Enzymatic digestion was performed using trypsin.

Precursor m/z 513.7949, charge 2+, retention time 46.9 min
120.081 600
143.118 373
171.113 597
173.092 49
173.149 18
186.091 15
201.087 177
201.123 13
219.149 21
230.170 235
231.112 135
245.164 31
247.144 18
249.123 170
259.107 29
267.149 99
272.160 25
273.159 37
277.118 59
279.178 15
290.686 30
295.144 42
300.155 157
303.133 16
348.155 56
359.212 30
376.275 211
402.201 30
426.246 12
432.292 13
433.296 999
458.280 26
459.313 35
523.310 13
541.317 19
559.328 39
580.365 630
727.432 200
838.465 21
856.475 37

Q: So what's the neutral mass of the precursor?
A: Taking the proton mass 1.00728 off the m/z and then multiplying by 2 gives 1025.575 Da.

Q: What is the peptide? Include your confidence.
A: VAEFFGK(tmt)
Estimated confidence: firm

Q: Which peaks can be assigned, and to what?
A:
* 433.296 = y2
* 580.365 = y3
* 120.081 = imm(F)
* 171.113 = b2
* 143.118 = a2
* 230.170 = tag ion
* 376.275 = y1
* 727.432 = y4
* 201.087 = int AE
* 249.123 = int EF-CO
* 300.155 = b3
* 267.149 = int FF-CO
* 277.118 = int EF
* 348.155 = int AEF
* 173.092 = int AE-CO
* 295.144 = int FF
* 856.475 = y5
* 259.107 = int EF-H2O
* 272.160 = a3
* 838.465 = y5-H2O

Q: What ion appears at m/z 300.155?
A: Peak m/z 300.155 -> b3: the first 3 residues (VAE), charge 1+.